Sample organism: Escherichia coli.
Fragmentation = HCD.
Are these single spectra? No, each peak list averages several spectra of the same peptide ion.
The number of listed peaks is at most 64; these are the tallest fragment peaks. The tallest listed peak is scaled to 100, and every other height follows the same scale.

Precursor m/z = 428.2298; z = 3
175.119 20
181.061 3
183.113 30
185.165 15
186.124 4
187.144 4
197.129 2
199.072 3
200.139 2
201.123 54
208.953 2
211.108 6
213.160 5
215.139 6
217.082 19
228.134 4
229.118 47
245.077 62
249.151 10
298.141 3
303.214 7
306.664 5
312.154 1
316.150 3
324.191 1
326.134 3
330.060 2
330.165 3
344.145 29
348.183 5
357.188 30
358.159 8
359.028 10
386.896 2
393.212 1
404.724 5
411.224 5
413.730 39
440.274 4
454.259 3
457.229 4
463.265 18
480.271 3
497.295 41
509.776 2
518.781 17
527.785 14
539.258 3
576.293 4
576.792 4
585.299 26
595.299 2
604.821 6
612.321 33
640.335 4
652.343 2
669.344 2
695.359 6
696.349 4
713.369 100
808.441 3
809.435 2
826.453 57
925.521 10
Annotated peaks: y1 at 175.119; y2 at 303.214; y3 at 440.274; y4 at 497.295; y4^2+ at 249.151; y5 at 612.321; y5^2+ at 306.664; y6 at 713.369; y6^2+ at 357.188; y7 at 826.453; y7^2+ at 413.730; y8 at 925.521; y8^2+ at 463.265; y9^2+ at 527.785; y10^2+ at 585.299; b2 at 229.118; b3 at 358.159; b4 at 457.229; y4-NH3 at 480.271; y5-NH3 at 595.299; y6-H2O at 695.359; y6-NH3 at 696.349; y6-H2O^2+ at 348.183; y7-H2O at 808.441; y7-H2O^2+ at 404.724; y8-H2O^2+ at 454.259; y9-H2O^2+ at 518.781; y10-H2O^2+ at 576.293; b2-H2O at 211.108; a2 at 201.123; a3 at 330.165; internal VI-CO at 185.165; internal IT-CO at 187.144; internal IT-H2O at 197.129; internal TD-H2O at 199.072; internal VI at 213.160; internal IT at 215.139; internal TD at 217.082; internal DE at 245.077; internal DEV-H2O at 326.134; internal DEV at 344.145; y10-H2O^2+ isotope at 576.792; y7-H2O isotope at 809.435
Likeliest peptide: LDEVITDGHKR
Reliability: 99%
Runners-up: none close
PTMs: none
Cleavages seen: 10 of 10
Protein's organism: Escherichia coli
Order not shown by the fragments: none